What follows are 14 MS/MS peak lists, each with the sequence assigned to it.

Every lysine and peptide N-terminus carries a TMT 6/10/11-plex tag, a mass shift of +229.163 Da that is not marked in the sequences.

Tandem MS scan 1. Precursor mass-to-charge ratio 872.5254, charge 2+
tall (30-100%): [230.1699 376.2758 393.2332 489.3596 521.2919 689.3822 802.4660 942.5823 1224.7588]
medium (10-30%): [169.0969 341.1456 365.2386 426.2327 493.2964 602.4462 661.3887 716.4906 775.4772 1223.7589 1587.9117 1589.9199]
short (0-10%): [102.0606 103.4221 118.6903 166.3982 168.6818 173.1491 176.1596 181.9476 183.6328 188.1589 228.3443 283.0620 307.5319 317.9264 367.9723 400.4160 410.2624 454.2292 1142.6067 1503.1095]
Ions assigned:
  376.2758 y1 +K
  489.3596 y2 +L
  602.4462 y3 +I
  716.4906 y4 +N
  942.5823 y6 +PE
  1223.7589 y9 +PAL
  393.2332 b1 +Y
  521.2919 b2 +Q
  689.3822 b4 +PA
  802.4660 b5 +L
  1142.6067 b8 +PEN
  365.2386 a1
  493.2964 a2
  661.3887 a4
  169.0969 int. PA
  341.1456 int. PEN
  454.2292 int. LPEN
  230.1699 cleaved tag
ID: YQPALPENILK
Assignment confidence: 0.99
Chemical formula: C76[13C]8H136N16[15N]2O21; Monoisotopic mass: 1743.0337 Da; Mass error: +1.5 ppm; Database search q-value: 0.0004; Protein: Glycoprotein-N-acetylgalactosamine 3-beta-galactosyltransferase 1 (C1GALT1, A0A8I3S336); Protein positions: 335-345; Residues the ladder does not order: P3-A4, P6-E7

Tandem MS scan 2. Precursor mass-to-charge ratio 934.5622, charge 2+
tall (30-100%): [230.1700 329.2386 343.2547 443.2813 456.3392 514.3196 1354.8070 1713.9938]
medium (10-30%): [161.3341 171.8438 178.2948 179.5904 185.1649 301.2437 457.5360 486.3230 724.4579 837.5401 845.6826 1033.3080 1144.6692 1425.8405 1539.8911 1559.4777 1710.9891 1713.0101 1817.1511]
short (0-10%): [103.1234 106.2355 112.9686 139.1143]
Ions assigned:
  1144.6692 y10
  1354.8070 y12 +PI
  1425.8405 y13 +A
  1539.8911 y14 +N
  329.2386 b1 +V
  443.2813 b2 +N
  514.3196 b3 +A
  724.4579 b5 +PI
  837.5401 b6 +L
  301.2437 a1
  486.3230 a3
  230.1700 cleaved tag
ID: VNAPILTNTTLNVIR
Assignment confidence: 0.90
Chemical formula: C80[13C]4H147N22[15N]O24; Monoisotopic mass: 1867.1094 Da; Mass error: +0.2 ppm; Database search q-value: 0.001; Protein: VPS50 subunit of EARP/GARPII complex (VPS50, A0A8C0S7Q6); Protein positions: 603-617; Residues the ladder does not order: P4-I5, T7-R15

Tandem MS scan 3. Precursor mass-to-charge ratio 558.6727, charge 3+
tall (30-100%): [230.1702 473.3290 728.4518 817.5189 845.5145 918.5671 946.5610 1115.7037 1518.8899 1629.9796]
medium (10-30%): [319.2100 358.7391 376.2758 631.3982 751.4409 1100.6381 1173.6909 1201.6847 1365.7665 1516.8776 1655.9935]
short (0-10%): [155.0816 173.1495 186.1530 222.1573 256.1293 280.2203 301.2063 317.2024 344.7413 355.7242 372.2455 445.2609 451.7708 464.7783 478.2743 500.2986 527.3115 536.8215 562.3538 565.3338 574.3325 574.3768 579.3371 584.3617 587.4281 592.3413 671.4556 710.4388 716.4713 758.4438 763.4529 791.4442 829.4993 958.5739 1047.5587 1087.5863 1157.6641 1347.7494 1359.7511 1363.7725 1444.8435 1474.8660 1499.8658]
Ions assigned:
  376.2758 y1 +K
  473.3290 y2 +P
  574.3768 y3 +T
  631.3982 y4 +G
  728.4518 y5 +P
  829.4993 y6 +T
  1087.5863 y8 +EE
  587.4281 b1 +K
  716.4713 b2 +E
  358.7391 b2++
  845.5145 b3 +E
  946.5610 b4 +T
  1100.6381 b6 +PG
  1201.6847 b7 +T
  710.4388 y5-H2O
  355.7242 y5-H2O++
  464.7783 b4-H2O++
  592.3413 b7-H2O++
  817.5189 a3
  918.5671 a4
  1173.6909 a7
  155.0816 int. PG
  256.1293 int. TPG
  230.1702 cleaved tag
ID: KEETPGTPK
Assignment confidence: 0.99
Chemical formula: C66[13C]12H131N14[15N]3O22; Monoisotopic mass: 1672.9968 Da; Mass error: -0.3 ppm; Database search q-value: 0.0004; Residues the ladder does not order: none

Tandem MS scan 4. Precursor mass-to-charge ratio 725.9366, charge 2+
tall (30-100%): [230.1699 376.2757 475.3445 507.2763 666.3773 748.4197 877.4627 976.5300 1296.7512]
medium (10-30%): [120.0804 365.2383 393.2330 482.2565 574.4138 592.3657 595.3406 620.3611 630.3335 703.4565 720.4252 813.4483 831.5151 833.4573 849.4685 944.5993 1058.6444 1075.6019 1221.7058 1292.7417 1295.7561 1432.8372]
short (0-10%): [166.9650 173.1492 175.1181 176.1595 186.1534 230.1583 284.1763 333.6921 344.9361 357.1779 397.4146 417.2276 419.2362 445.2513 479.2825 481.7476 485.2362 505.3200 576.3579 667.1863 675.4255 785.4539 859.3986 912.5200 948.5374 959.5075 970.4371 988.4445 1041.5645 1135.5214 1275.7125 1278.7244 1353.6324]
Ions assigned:
  376.2757 y1 +K
  475.3445 y2 +V
  574.4138 y3 +V
  703.4565 y4 +E
  831.5151 y5 +Q
  944.5993 y6 +L
  1058.6444 y7 +N
  393.2330 b1 +Y
  507.2763 b2 +N
  620.3611 b3 +L
  748.4197 b4 +Q
  877.4627 b5 +E
  976.5300 b6 +V
  1075.6019 b7 +V
  959.5075 b6-NH3
  365.2383 a1
  479.2825 a2
  592.3657 a3
  720.4252 a4
  849.4685 a5
  948.5374 a6
  357.1779 int. QEV
  485.2362 int. NLQE
  230.1699 cleaved tag
ID: YNLQEVVK
Assignment confidence: 0.99
Chemical formula: C61[13C]8H113N13[15N]2O18; Monoisotopic mass: 1449.8597 Da; Mass error: -0.7 ppm; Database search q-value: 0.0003; Protein: THUMP domain-containing protein 1 (THUMPD1, A0A8C0LVE7); Protein positions: 262-269; Residues the ladder does not order: none

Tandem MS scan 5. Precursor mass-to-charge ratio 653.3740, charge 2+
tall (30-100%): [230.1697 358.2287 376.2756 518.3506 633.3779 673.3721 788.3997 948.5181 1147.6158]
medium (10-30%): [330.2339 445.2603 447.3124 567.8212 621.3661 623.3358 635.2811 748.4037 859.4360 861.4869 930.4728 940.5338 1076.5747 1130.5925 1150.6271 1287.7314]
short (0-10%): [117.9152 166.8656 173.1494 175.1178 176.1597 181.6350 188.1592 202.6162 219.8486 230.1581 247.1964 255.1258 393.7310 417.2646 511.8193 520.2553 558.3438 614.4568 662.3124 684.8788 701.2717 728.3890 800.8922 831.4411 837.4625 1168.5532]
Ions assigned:
  376.2756 y1 +K
  447.3124 y2 +A
  518.3506 y3 +A
  633.3779 y4 +D
  748.4037 y5 +D
  861.4869 y6 +L
  948.5181 y7 +S
  358.2287 b1 +Q
  445.2603 b2 +S
  558.3438 b3 +L
  673.3721 b4 +D
  788.3997 b5 +D
  859.4360 b6 +A
  930.4728 b7 +A
  330.2339 a1
  417.2646 a2
  831.4411 a6
  230.1697 cleaved tag
ID: QSLDDAAK
Assignment confidence: 0.99
Chemical formula: C50[13C]8H98N12[15N]2O19; Monoisotopic mass: 1304.7342 Da; Mass error: -0.6 ppm; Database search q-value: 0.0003; Protein: Desmoplakin (DSP, A0A8I3P212); Protein positions: 1470-1477; Residues the ladder does not order: none

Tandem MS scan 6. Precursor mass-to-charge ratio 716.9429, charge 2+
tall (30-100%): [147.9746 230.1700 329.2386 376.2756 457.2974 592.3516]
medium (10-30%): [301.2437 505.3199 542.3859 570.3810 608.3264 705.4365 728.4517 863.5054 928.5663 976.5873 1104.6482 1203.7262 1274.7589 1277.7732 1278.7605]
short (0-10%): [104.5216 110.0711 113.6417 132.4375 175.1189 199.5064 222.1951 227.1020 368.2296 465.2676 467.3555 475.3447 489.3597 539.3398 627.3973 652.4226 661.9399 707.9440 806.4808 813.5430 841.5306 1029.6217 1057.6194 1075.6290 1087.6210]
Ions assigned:
  376.2756 y1 +K
  505.3199 y2 +E
  592.3516 y3 +S
  705.4365 y4 +I
  806.4808 y5 +T
  863.5054 y6 +G
  976.5873 y7 +L
  1104.6482 y8 +Q
  329.2386 b1 +V
  457.2974 b2 +Q
  570.3810 b3 +L
  627.3973 b4 +G
  728.4517 b5 +T
  841.5306 b6 +I
  928.5663 b7 +S
  1057.6194 b8 +E
  1087.6210 y8-NH3
  301.2437 a1
  542.3859 a3
  813.5430 a6
  707.9440 p-H2O++
  230.1700 cleaved tag
ID: VQLGTISEK
Assignment confidence: 0.99
Chemical formula: C58[13C]8H115N13[15N]2O19; Monoisotopic mass: 1431.8703 Da; Mass error: +0.7 ppm; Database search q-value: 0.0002; Residues the ladder does not order: none

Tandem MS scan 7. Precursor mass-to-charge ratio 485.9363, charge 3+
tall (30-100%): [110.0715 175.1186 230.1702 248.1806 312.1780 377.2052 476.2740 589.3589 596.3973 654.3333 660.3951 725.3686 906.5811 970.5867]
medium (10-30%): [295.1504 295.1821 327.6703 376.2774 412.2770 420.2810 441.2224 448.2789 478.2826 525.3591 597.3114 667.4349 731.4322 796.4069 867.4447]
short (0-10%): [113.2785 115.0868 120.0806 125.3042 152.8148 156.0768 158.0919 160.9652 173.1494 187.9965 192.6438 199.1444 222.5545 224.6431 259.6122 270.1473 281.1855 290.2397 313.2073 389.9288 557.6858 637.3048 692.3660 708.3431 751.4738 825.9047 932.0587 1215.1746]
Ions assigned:
  175.1186 y1 +R
  312.1780 y2 +H
  441.2224 y3 +E
  597.3114 y5 +GV
  654.3333 y6 +G
  327.6703 y6++
  725.3686 y7 +A
  796.4069 y8 +A
  867.4447 y9 +A
  377.2052 b1 +M[Oxidation]
  476.2740 b2 +V
  589.3589 b3 +L
  660.3951 b4 +A
  731.4322 b5 +A
  158.0919 y1-NH3
  295.1504 y2-NH3
  637.3048 y6-NH3
  708.3431 y7-NH3
  412.2770 b2-CH4SO
  525.3591 b3-CH4SO
  596.3973 b4-CH4SO
  667.4349 b5-CH4SO
  448.2789 a2
  110.0715 imm. H
  230.1702 cleaved tag
ID: M[Oxidation]VLAAAGGVEHR
Assignment confidence: 0.99
Chemical formula: C59[13C]4H107N18[15N]O18S; Monoisotopic mass: 1454.7867 Da; Mass error: +0.3 ppm; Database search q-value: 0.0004; Protein: Cytochrome b-c1 complex subunit 1, mitochondrial (UQCRC1, A0A8P0NEI5); Protein positions: 230-241; Residues the ladder does not order: G8-V9

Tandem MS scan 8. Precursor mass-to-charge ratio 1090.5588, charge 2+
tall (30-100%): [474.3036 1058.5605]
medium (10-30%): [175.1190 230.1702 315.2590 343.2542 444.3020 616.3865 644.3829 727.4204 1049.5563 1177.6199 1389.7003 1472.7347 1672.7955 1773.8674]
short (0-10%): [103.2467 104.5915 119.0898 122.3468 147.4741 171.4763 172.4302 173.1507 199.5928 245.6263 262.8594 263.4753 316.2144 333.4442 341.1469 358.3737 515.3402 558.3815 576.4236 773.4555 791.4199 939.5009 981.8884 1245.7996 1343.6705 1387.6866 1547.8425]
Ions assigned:
  175.1190 y1 +R
  474.3036 y4 +SVL
  773.4555 y7 +IAD
  1049.5563 y9 +FE
  1177.6199 y10 +Q
  1389.7003 y12 +PD
  343.2542 b1 +L
  444.3020 b2 +T
  515.3402 b3 +A
  644.3829 b4 +E
  791.4199 b5 +M[Oxidation]
  1472.7347 y13-CH4SO
  1773.8674 y16-CH4SO
  727.4204 b5-CH4SO
  939.5009 b7-CH4SO
  1343.6705 b10-CH4SO
  315.2590 a1
  616.3865 a4
  1058.5605 p-CH4SO++
  341.1469 int. PDQ
  230.1702 cleaved tag
ID: LTAEM[Oxidation]PDQFEIADSVLR
Assignment confidence: 0.99
Chemical formula: C92[13C]4H155N22[15N]O32S; Monoisotopic mass: 2179.1034 Da; Mass error: -0.2 ppm; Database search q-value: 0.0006; Protein: Tight junction protein 3 (TJP3, A0A8P0NKB2); Protein positions: 778-794; Residues the ladder does not order: P6-D7, F9-E10, I11-D13, S14-L16

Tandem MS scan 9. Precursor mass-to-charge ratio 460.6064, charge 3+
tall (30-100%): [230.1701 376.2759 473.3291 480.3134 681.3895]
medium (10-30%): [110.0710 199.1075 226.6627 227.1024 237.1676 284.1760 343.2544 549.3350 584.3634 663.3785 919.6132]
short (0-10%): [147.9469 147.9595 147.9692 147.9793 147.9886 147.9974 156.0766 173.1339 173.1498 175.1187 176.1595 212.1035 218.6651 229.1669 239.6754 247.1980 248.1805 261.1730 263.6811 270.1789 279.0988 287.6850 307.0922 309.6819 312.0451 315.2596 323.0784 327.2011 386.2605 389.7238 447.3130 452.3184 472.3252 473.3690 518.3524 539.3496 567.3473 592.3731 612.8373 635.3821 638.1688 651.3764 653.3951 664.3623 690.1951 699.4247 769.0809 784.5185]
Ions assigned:
  376.2759 y1 +K
  473.3291 y2 +P
  237.1676 y2++
  699.4247 y4 +PE
  343.2544 b1 +L
  480.3134 b2 +H
  567.3473 b3 +S
  284.1760 b3++
  681.3895 b4 +N
  389.7238 b5++ +P
  584.3634 y3-H2O
  549.3350 b3-H2O
  663.3785 b4-H2O
  664.3623 b4-NH3
  315.2596 a1
  452.3184 a2
  539.3496 a3
  653.3951 a4
  199.1075 int. PE-CO
  212.1035 int. NP
  227.1024 int. PE
  110.0710 imm. H
  230.1701 cleaved tag
ID: LHSNPEPK
Assignment confidence: 0.99
Chemical formula: C56[13C]8H104N14[15N]2O17; Monoisotopic mass: 1378.7974 Da; Mass error: -0.1 ppm; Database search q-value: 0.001; Protein: Kinesin-like protein KIF15 (KIF15, A0A8C0T7E2); Protein positions: 98-105; Residues the ladder does not order: none

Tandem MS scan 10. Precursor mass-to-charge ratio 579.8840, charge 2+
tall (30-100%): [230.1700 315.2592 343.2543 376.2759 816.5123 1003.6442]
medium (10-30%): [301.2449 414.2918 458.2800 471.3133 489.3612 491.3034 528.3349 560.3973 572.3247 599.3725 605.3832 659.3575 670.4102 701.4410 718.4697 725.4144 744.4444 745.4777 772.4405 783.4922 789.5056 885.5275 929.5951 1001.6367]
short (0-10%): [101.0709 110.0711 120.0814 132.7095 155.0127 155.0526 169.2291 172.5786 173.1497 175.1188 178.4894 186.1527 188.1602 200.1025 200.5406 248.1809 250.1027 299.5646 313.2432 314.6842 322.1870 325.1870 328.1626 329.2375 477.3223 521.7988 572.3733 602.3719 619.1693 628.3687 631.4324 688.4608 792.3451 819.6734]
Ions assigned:
  376.2759 y1 +K
  489.3612 y2 +I
  560.3973 y3 +A
  631.4324 y4 +A
  688.4608 y5 +G
  745.4777 y6 +G
  816.5123 y7 +A
  343.2543 b1 +L
  414.2918 b2 +A
  471.3133 b3 +G
  528.3349 b4 +G
  599.3725 b5 +A
  670.4102 b6 +A
  783.4922 b7 +I
  315.2592 a1
  200.1025 int. GAA
  230.1700 cleaved tag
ID: LAGGAAIK
Assignment confidence: 0.99
Chemical formula: C47[13C]8H97N11[15N]2O13; Monoisotopic mass: 1157.7538 Da; Mass error: -0.3 ppm; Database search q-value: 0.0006; Residues the ladder does not order: none

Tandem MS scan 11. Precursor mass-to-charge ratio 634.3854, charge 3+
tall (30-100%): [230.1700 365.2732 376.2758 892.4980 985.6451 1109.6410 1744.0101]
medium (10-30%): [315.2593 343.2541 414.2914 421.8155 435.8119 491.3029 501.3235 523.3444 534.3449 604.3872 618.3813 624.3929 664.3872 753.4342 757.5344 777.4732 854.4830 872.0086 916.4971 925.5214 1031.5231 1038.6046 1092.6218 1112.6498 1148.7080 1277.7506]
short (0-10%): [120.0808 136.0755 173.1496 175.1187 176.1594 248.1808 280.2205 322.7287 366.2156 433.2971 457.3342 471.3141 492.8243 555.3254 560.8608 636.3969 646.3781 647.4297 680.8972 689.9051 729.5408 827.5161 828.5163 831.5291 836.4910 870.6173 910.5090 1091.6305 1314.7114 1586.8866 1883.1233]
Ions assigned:
  376.2758 y1 +K
  523.3444 y2 +F
  624.3929 y3 +T
  753.4342 y4 +E
  916.4971 y5 +Y
  1031.5231 y6 +D
  1314.7114 y9 +GLI
  322.7287 b2++ +KG
  757.5344 b3 +L
  870.6173 b4 +I
  435.8119 b4++
  985.6451 b5 +D
  1148.7080 b6 +Y
  1277.7506 b7 +E
  689.9051 b8++ +T
  680.8972 b8-H2O++
  729.5408 a3
  120.0808 imm. F
  136.0755 imm. Y
  230.1700 cleaved tag
ID: KGLIDYETFK
Assignment confidence: 0.99
Chemical formula: C81[13C]12H148N15[15N]3O23; Monoisotopic mass: 1900.1278 Da; Mass error: +3.4 ppm; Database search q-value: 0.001; Residues the ladder does not order: none

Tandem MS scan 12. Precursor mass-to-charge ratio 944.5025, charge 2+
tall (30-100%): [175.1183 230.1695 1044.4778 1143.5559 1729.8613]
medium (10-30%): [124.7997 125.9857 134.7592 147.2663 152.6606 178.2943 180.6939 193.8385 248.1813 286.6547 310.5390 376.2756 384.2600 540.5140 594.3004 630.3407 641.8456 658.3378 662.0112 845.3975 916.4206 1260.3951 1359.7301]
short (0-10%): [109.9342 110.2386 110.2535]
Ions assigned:
  175.1183 y1 +R
  1359.7301 y13
  658.3378 b4
  916.4206 b6 +EE
  1044.4778 b8 +AG
  1143.5559 b9 +V
  384.2600 y3-NH3
  630.3407 a4
  230.1695 cleaved tag
ID: NGQEEEAGVVSTGLIR
Assignment confidence: 0.90
Chemical formula: C76[13C]4H135N22[15N]O29; Monoisotopic mass: 1886.9901 Da; Mass error: +0.2 ppm; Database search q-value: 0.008; Residues the ladder does not order: N1-Q3, A7-G8, V10-I15

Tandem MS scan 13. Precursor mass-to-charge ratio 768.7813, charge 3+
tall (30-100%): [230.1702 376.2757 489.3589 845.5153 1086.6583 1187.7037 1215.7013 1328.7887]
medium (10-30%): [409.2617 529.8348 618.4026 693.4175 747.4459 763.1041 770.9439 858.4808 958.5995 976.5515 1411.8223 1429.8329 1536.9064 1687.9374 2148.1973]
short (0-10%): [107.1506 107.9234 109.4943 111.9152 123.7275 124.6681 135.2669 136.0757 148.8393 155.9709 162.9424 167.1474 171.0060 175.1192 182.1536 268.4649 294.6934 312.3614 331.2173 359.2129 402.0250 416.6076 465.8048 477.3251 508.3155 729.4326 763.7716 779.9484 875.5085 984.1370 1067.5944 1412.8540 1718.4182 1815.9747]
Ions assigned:
  376.2757 y1 +K
  489.3589 y2 +I
  618.4026 y3 +E
  747.4459 y4 +E
  875.5085 y5 +Q
  976.5515 y6 +T
  359.2129 b1 +E
  845.5153 b3 +KE
  958.5995 b4 +L
  1086.6583 b5 +Q
  1215.7013 b6 +E
  1328.7887 b7 +L
  1429.8329 b8 +T
  1815.9747 b11 +QEE
  729.4326 y4-H2O
  858.4808 y5-NH3
  1411.8223 b8-H2O
  331.2173 a1
  1187.7037 a6
  763.1041 p-NH3+++
  230.1702 cleaved tag
ID: EKELQELTQEEIK
Assignment confidence: 0.99
Chemical formula: C93[13C]12H177N20[15N]3O33; Monoisotopic mass: 2303.3193 Da; Mass error: +1.2 ppm; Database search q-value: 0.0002; Protein: Structural maintenance of chromosomes protein (SMC4, A0A8C0TEW8); Protein positions: 595-607; Residues the ladder does not order: K2-E3

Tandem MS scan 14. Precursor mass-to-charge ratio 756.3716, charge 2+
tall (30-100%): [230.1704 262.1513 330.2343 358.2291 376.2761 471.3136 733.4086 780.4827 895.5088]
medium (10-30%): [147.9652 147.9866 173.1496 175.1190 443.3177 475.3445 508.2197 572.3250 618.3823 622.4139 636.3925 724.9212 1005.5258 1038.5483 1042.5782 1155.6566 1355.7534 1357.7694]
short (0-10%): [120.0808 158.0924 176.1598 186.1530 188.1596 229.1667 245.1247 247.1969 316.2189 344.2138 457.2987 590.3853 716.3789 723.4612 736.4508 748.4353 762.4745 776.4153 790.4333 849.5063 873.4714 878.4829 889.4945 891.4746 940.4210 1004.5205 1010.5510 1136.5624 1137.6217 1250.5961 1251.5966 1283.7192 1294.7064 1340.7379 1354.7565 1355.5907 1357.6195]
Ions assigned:
  175.1190 y1 +R
  262.1513 y2 +S
  508.2197 y4 +MD
  940.4210 y8
  344.2138 b1 +N
  457.2987 b2 +L
  572.3250 b3 +D
  776.4153 b5 +FG
  889.4945 b6 +I
  1004.5205 b7 +D
  1250.5961 b9 +MD
  158.0924 y1-NH3
  245.1247 y2-NH3
  316.2189 a1
  120.0808 imm. F
  230.1704 cleaved tag
ID: NLDFGIDMDSR
Assignment confidence: 0.90
Chemical formula: C61[13C]4H103N16[15N]O22S; Monoisotopic mass: 1510.7289 Da; Mass error: -0.2 ppm; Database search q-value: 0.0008; Protein: ATP-binding cassette sub-family F member 1 (ABCF1, A0A8I3N7G8); Protein positions: 640-650; Residues the ladder does not order: F4-G5, M8-D9

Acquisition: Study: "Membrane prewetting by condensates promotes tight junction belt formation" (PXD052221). Taxonomy: Canis lupus familiaris. Proteins were subjected to digestion with trypsin. Acquisition was done on Orbitrap Fusion Lumos.